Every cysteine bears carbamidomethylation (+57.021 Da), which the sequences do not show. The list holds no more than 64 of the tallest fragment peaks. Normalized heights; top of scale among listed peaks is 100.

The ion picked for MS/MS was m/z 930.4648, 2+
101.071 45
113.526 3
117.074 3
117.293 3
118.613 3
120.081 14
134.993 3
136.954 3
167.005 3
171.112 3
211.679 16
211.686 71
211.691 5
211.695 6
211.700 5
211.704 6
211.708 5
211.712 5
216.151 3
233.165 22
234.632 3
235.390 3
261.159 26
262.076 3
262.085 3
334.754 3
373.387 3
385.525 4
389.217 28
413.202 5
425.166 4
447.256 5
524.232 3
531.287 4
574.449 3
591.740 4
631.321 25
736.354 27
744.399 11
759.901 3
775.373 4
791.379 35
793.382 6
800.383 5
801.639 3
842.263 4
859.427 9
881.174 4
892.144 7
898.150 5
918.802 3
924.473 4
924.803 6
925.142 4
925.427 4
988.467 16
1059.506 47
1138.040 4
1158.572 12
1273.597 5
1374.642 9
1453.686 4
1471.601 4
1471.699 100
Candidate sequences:
1. FLQPTDVAEDNVNELR, very strong
PTMs: none; Calculated monoisotopic mass: 1858.9061 Da; Precursor mass error: +4.8 ppm; Share of listed intensity explained: 61%; Bond coverage: 10 of 15; From protein: Zinc finger protein 462 (ZNF462, Q96JM2); Residues: 30-45
Fragment annotation: immonium Q (101.071), immonium F (120.081), internal VA (171.112), a2 (233.165), b2 (261.159), b3 (389.217), internal PTDV (413.202), y4 (531.287), y13^2+ (736.354), y6 (744.399), y14-H2O^2+ (791.379), y14^2+ (800.383), y7 (859.427), y8 (988.467), y9 (1059.506), y10 (1158.572), y11 (1273.597), y12 (1374.642), y13-H2O (1453.686), y13 (1471.699)

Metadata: The specimen is from Homo sapiens. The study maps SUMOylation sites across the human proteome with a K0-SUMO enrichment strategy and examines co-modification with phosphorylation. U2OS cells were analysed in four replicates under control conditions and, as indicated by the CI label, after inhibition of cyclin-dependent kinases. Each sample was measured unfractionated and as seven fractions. Conditions of this sample: strain: U2OS; material: cells; extract: SUMO-modified peptides enriched; method: Q Exactive HF, fractionated; fraction: fraction 2. Frag. method: HCD.